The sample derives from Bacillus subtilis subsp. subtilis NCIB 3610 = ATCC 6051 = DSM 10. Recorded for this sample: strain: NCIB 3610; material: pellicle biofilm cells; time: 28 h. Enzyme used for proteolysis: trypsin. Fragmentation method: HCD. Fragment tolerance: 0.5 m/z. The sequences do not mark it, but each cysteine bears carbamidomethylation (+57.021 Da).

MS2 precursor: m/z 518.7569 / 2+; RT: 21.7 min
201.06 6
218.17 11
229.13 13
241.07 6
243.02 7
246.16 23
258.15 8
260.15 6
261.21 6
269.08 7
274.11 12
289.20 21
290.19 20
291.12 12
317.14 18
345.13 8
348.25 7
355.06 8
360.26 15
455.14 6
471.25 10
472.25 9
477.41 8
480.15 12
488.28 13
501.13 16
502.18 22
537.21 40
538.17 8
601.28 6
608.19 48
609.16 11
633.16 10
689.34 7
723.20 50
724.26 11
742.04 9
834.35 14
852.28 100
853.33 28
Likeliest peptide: AIEDAGYAAR
Confidence in the match: 0.99
Monoisotopic mass: 1035.4985 Da
Precursor mass error: +0.7 ppm
Bonds covered: 7 of 9
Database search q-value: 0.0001
Source protein: Polyketide synthase PksJ (pksJ, P40806)
Protein positions: 1857-1866
Species: Bacillus subtilis
Order not fixed by the main ion series: A1-I2, A9-R10
Annotation:
y8	852.28
y7	723.20
y6	608.19
y5	537.21
y8 13C	853.33
y2	246.16
y3	317.14
a9 or y8-H2O	834.35
y2-NH3	229.13
y4	480.15
y6 13C	609.16
y7 13C	724.26
y5 13C	538.17
y5^2	269.08